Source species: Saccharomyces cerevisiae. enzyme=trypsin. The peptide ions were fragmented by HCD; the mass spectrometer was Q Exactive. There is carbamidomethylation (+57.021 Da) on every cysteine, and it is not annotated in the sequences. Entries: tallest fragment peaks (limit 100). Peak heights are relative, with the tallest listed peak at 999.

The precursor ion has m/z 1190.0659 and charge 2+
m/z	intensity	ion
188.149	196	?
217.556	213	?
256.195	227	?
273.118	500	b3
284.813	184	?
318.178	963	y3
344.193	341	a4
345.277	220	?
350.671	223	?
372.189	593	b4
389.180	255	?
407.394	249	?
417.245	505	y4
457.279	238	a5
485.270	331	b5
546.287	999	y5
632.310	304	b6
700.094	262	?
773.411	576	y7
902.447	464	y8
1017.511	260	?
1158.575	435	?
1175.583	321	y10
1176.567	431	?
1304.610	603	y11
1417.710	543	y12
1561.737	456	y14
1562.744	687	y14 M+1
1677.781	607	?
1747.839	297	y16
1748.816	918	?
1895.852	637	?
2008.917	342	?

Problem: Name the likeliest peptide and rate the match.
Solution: GTNVLM[Oxidation]ADGSIECIENIEVGNK [0.99]

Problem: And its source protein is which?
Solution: V-type proton ATPase catalytic subunit A (VMA1, P17255), residues 288 to 309.

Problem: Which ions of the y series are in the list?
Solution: y3, y4, y5, y7, y8, y10, y11, y12, y14 and y16.